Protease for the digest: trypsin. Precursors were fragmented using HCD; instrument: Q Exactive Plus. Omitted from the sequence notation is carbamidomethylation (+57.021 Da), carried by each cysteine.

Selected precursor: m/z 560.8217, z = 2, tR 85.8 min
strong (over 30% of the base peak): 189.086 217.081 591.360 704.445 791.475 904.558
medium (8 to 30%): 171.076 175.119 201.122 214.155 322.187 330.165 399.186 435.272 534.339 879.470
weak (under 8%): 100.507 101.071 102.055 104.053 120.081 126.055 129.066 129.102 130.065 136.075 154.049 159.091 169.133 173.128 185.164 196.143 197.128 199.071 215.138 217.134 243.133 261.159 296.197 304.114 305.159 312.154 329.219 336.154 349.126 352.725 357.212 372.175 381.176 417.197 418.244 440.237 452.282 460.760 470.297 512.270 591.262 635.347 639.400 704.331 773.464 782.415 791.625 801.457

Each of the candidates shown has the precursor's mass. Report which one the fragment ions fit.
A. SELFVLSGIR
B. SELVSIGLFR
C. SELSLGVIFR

C; SELSLGVIFR.

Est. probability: 99%
Peak identities: b2 at 217.081; y7 at 791.475; y5 at 591.360; y8 at 904.558; a2 at 189.086; y6 at 704.445; b4-H2O at 399.186; y3 at 435.272; y1 at 175.119; b3 at 330.165; internal LS at 201.122; y4 at 534.339; y2 at 322.187; b4 at 417.197; internal LS-CO at 173.128; b3-H2O at 312.154; imm(F) at 120.081; y2-NH3 at 305.159; y7-H2O at 773.464; internal SLGV at 357.212; imm(E) at 102.055; y3-NH3 at 418.244; internal EL-CO at 215.138; y6^2+ at 352.725; b5-H2O at 512.270; internal IF at 261.159; internal EL at 243.133; b2-H2O at 199.071